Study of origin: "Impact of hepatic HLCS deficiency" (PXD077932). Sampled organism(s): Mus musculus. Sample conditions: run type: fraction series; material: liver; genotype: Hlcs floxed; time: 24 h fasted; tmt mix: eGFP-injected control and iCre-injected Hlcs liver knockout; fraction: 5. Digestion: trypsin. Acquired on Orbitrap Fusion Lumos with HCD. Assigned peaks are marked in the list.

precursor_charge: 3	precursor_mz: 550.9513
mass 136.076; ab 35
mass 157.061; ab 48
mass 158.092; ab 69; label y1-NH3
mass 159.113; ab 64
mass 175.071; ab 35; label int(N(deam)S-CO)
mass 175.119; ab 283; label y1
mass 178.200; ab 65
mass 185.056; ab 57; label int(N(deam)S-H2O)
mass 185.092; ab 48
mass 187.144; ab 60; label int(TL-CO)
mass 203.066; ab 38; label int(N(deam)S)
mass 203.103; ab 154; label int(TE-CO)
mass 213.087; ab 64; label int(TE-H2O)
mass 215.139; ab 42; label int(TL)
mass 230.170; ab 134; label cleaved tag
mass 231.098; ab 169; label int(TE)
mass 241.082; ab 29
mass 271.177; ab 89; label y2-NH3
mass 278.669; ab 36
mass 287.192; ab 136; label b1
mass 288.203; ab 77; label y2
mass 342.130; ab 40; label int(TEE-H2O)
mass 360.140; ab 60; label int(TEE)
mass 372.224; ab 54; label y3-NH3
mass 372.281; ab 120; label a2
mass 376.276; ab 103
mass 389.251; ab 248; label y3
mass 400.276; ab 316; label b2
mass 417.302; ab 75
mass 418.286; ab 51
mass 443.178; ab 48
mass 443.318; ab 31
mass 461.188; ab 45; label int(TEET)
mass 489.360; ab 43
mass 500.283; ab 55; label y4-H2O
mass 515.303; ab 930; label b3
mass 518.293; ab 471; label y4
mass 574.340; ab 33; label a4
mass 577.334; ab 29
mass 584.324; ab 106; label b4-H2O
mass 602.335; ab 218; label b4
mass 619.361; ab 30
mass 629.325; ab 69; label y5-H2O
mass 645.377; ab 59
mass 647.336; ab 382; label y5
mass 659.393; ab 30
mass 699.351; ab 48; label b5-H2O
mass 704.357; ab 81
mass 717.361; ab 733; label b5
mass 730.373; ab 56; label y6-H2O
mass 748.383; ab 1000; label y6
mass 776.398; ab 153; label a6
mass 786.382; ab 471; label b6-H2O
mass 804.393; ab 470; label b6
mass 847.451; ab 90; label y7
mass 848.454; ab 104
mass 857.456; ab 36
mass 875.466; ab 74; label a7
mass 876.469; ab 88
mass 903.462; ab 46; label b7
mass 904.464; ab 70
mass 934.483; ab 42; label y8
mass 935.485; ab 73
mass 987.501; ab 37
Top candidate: (tmt)-GLN(deam)SDSVTEETLR, probability 0.99
PTMs: a TMT 6/10/11-plex tag on the N-terminus and deamidation on N3 | Elemental formula: C65[13C]4H116N17[15N]O28 | Mass error: +0.6 ppm | Share of listed intensity explained: 86% | Backbone bonds with an ion: 12 of 12 | Source protein: Carbamoyl-phosphate synthase [ammonia], mitochondrial (Cps1, Q8C196) | Observed mass: 1649.832 Da | Stretches of unproven order: none